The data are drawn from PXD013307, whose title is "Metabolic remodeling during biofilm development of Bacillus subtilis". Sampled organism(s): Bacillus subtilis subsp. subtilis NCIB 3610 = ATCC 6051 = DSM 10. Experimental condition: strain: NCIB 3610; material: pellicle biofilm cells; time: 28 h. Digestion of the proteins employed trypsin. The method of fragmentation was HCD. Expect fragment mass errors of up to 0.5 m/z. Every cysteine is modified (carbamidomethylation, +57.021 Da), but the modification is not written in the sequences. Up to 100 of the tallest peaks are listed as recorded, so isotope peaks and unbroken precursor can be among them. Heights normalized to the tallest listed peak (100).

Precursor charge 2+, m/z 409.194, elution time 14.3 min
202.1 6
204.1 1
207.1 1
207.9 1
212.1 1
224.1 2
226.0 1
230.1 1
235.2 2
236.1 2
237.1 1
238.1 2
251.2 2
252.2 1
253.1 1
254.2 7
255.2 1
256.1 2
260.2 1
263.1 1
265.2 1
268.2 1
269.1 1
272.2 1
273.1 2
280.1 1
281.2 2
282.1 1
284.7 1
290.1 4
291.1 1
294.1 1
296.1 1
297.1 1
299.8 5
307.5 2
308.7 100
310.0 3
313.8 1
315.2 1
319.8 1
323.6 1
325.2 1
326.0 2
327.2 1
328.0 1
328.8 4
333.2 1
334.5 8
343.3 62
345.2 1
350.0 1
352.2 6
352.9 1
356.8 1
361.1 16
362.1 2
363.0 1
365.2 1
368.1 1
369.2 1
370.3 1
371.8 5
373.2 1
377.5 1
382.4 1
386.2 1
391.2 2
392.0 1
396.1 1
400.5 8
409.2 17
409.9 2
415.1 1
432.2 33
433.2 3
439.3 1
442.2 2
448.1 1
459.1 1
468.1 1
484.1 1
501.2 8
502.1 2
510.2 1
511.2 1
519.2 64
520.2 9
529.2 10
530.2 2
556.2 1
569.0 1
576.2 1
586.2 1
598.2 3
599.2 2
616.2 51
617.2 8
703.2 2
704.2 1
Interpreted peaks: y_2 +DR at 290.1, y_3 +A at 361.1, y_4 +A at 432.2, y_5 +S at 519.2, y_6 +P at 616.2, y_6 2+ at 308.7, y_7 2+ +S at 352.2, b_3 +GGS at 202.1, y_5-H2O at 501.2, y_6-H2O at 598.2, y_7-H2O 2+ at 343.3, y_3 M+1 at 362.1, y_4 M+1 at 433.2, y_5 M+1 at 520.2, y_6 M+1 at 617.2
Ranking:
* GGSPSAADR | firm
Mods: none
Molecular formula: C31H52N12O14
Calculated monoisotopic mass: 816.3726 Da
Intensity explained: 72%
Bonds covered: 6 of 8
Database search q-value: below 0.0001
Protein: ATP-dependent 6-phosphofructokinase (pfkA, O34529)
Residues: 253-261
Order taken from the database: D8-R9